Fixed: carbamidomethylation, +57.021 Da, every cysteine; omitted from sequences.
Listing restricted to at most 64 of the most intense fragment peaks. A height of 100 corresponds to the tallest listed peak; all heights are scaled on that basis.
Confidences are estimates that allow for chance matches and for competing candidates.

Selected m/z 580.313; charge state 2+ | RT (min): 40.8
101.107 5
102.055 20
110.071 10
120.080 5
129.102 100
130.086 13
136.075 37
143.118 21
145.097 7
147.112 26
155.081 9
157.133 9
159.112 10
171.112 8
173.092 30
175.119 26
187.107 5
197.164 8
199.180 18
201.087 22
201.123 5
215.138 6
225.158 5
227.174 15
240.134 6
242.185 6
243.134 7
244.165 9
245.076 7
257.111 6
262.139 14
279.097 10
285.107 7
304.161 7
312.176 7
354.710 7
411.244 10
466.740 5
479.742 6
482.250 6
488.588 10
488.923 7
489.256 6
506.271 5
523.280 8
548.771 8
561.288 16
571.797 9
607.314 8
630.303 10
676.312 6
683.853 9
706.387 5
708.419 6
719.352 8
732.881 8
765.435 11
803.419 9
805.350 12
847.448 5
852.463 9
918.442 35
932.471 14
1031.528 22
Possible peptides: {"KLLEDGLEDK": "99%"}
Formula: C50H86N12O19; Calculated monoisotopic mass: 1158.6132 Da; Intensity explained: 37%; Bonds covered: 7 of 9; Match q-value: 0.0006; Order not fixed by the main ion series: G6-E8
Peaks accounted for:
101.107 5 a1
102.055 20 imm. E
110.071 10 ?
120.080 5 ?
129.102 100 y1-H2O
130.086 13 y1-NH3
136.075 37 ?
143.118 21 ?
145.097 7 ?
147.112 26 y1
155.081 9 ?
157.133 9 ?
159.112 10 ?
171.112 8 ?
173.092 30 ?
175.119 26 ?
187.107 5 ?
197.164 8 ?
199.180 18 ?
201.087 22 ?
201.123 5 ?
215.138 6 ?
225.158 5 b2-NH3
227.174 15 ?
240.134 6 ?
242.185 6 b2
243.134 7 ?
244.165 9 ?
245.076 7 ?
257.111 6 ?
262.139 14 y2
279.097 10 ?
285.107 7 ?
304.161 7 ?
312.176 7 ?
354.710 7 ?
411.244 10 ?
466.740 5 ?
479.742 6 ?
482.250 6 ?
488.588 10 ?
488.923 7 ?
489.256 6 ?
506.271 5 ?
523.280 8 ?
548.771 8 ?
561.288 16 y5
571.797 9 parent-NH3 2+
607.314 8 ?
630.303 10 ?
676.312 6 y6
683.853 9 ?
706.387 5 ?
708.419 6 ?
719.352 8 ?
732.881 8 ?
765.435 11 ?
803.419 9 ?
805.350 12 y7
847.448 5 ?
852.463 9 ?
918.442 35 y8
932.471 14 ?
1031.528 22 y9

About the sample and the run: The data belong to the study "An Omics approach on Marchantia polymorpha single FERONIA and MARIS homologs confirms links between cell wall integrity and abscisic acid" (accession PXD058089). The sample comes from Marchantia polymorpha. The sample: run type: fraction series; material: thallus with rhizoids; pooled conditions: Tak-1, Tak-2, Mpfer-1, Mpmri-1; extract: strong cation exchange fractionation; fraction: SCX fraction 7. Proteolytic enzyme: trypsin. MS instrument: Q Exactive Plus | fragmentation: HCD.